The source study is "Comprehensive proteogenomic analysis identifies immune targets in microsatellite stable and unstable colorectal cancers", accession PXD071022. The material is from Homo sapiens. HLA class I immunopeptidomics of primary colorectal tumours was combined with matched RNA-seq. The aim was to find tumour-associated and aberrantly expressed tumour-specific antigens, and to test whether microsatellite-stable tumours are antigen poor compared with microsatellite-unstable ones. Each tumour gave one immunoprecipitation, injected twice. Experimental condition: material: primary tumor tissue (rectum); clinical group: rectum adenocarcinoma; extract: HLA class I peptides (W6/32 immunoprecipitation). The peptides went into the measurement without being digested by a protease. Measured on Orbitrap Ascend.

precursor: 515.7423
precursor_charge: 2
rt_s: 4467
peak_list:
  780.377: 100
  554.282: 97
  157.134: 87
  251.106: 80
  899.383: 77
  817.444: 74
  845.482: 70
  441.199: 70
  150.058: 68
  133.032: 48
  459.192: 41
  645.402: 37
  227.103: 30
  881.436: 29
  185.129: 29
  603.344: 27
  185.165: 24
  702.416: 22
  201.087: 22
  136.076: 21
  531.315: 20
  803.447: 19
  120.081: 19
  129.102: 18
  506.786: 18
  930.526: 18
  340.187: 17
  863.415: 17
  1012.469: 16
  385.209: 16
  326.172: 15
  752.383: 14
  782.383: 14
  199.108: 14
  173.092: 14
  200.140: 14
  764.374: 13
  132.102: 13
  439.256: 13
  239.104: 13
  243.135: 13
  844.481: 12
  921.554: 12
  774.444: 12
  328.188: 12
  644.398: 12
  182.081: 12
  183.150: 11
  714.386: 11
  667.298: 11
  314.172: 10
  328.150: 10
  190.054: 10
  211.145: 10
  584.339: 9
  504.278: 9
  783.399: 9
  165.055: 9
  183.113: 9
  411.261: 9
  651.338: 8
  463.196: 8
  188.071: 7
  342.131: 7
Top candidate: LPEVDPETM [99%]
PTMs: none
Matched intensity: 42%
Cleavages seen: 7 of 8
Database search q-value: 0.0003
From protein: Dihydropyrimidine dehydrogenase [NADP(+)] (DPYD, Q12882)
Residues: 461-469
Taxon: Homo sapiens
Measured neutral mass: 1029.470 Da
Residues the ladder does not order: L1-P2
Peaks accounted for: 150.058 (y1) | 183.150 (a2) | 211.145 (b2) | 251.106 (y2) | 326.172 (int. PEV) | 328.150 (int. PET) | 340.187 (b3) | 342.131 (int. DPE) | 411.261 (a4) | 439.256 (b4) | 441.199 (int. PEVD) | 459.192 (y4-H2O) | 554.282 (b5) | 651.338 (b6) | 667.298 (int. PEVDPE) | 752.383 (a7) | 780.377 (b7) | 863.415 (b8-H2O) | 899.383 (y8-H2O)
Apparently also in the isolation window: VLDVVERSL [z=2] - 132.102 (y1) | 328.188 (b3) | 504.278 (y4) | 603.344 (y5) | 702.416 (y6) | 817.444 (y7) | 930.526 (y8)